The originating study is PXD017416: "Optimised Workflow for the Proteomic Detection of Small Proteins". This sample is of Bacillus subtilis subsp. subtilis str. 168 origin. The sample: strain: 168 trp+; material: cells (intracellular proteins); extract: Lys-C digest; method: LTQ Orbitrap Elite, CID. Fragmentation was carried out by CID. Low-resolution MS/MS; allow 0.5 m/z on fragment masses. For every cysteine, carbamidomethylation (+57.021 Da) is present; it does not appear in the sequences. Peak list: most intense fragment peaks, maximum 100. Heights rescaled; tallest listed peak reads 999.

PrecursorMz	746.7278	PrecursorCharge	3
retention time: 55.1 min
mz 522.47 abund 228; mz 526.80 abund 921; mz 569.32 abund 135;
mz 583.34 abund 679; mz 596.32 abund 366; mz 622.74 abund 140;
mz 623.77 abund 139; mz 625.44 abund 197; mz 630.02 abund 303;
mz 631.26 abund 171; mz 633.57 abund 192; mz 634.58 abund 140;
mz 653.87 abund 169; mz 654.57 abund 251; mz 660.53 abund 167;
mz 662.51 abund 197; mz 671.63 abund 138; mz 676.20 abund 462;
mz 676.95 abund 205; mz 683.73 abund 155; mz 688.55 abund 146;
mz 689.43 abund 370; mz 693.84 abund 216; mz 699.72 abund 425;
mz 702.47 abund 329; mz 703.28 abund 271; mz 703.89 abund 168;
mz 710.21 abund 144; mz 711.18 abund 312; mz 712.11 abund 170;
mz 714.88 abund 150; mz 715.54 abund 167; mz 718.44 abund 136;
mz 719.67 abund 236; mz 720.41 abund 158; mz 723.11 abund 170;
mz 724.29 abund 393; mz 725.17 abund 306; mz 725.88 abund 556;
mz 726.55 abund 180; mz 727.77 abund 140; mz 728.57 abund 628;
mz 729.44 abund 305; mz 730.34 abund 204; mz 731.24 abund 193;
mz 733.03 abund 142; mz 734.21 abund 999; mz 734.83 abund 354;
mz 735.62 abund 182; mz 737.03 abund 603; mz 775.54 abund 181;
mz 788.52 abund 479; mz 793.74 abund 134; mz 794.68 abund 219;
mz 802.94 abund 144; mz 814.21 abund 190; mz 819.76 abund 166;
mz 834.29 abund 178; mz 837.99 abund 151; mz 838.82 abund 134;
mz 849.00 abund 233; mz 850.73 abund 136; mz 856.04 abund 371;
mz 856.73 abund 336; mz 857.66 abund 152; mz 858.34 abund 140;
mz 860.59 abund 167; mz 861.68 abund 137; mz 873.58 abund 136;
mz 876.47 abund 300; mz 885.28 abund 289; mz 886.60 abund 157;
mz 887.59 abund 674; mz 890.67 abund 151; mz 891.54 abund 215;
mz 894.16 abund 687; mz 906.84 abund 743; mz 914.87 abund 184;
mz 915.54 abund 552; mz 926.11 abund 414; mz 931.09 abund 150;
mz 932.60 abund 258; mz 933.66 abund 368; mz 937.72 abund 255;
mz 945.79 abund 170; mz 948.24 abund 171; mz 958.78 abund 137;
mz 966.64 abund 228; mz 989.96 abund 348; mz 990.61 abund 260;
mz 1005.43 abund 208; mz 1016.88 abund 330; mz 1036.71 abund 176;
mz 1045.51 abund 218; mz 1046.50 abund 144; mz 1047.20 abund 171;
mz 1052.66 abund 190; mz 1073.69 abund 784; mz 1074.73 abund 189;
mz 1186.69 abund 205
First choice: none found
Measured neutral mass: 2237.162 Da